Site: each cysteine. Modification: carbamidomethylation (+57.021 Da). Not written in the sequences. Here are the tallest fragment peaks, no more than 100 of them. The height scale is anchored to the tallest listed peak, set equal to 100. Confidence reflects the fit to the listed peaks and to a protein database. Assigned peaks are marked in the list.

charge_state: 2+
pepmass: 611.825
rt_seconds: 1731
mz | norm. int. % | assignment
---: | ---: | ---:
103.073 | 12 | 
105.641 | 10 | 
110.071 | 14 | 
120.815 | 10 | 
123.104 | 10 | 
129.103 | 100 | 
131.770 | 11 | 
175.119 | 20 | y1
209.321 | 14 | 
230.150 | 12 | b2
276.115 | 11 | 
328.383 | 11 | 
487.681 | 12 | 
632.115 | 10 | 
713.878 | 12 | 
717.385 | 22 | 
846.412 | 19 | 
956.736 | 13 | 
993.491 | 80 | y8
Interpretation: KTKEEVGEFR 0.60; or TKFETEQALR 0.20; or something unlisted 0.20
More than one peptide fits the precursor and some of the fragments.
Neutral mass: 1221.635 Da

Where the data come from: The sample comes from Homo sapiens. Sample details: run type: fraction series; material: kidney cortex biopsy, pooled; fraction: gel slice 20. Proteolytic enzyme: trypsin. MS used: Q Exactive HF.